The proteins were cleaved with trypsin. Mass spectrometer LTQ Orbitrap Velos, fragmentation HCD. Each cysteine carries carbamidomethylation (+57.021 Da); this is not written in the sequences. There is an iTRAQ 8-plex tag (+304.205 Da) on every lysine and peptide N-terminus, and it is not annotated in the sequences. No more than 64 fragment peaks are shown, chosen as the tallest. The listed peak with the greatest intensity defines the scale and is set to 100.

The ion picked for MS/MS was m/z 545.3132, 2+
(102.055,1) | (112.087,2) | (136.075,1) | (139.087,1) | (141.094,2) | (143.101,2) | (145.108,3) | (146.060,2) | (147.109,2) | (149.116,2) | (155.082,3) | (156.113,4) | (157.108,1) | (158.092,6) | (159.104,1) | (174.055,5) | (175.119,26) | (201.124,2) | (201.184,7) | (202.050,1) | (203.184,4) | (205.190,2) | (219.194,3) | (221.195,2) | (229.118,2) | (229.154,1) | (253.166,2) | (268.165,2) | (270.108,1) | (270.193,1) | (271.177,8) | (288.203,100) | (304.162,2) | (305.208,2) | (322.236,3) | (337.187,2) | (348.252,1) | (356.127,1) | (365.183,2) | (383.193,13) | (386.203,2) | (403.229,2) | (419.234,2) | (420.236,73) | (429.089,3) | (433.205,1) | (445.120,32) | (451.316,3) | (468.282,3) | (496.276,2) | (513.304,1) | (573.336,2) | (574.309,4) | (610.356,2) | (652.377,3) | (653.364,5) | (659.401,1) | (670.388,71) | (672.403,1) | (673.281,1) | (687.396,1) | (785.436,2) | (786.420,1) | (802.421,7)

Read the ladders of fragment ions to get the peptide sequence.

The precursor's neutral mass is 1088.612 Da, given m/z 545.3132 and charge 2+.

Take water plus a proton (19.018) as the start and read the y series from the C-terminus:
y1 175.119: +156.101 = R
y2 288.203: +113.084 = L/I
y3 403.229: +115.026 = D
y5 573.336: +170.107 = a gap (could be A + V, or G + L/I, in either order)
y6 670.388: +97.052 = P
Intact peptide (MH+) less the final y ion: 419.23 = D with the terminal +304.21

b series, read from the N-terminus, beginning at a proton (1.007):
b1 420.236: +419.229 = D with the terminal +304.21
b3 574.309: +154.073 = a gap (could be G + P, in either order)
b4 687.396: +113.087 = L/I
b5 802.421: +115.025 = D
From the final b ion to the whole peptide (MH+ minus water): 269.19 = a gap (could be L/I + R, in either order)

Between the cleavages of b 574.309 and y 573.336, by the precursor mass: 57.02 = G

DPGLDLR is the matched peptide, and its calculated mass is 1088.613 Da. The masses do not tell L from I, so that choice is not read from the ladders.

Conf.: 99%
Peak annotations:
- y1, 175.12
- y2, 288.20
- y3, 403.23
- y5, 573.34
- y6, 670.39
- b1, 420.24
- b3, 574.31
- b4, 687.40
- b5, 802.42
- y1-H2O, 157.11
- y1-NH3, 158.09
- y2-H2O, 270.19
- y2-NH3, 271.18
- y3-NH3, 386.20
- y6-H2O, 652.38
- y6-NH3, 653.36
- a4, 659.40
- int PG, 155.08
- int LD-CO, 201.12
- int LD, 229.12
- int PGL, 268.17
- int PGLD, 383.19
- int PGLDL, 496.28
- imm(R-NH3), 112.09
- intact tag, 305.21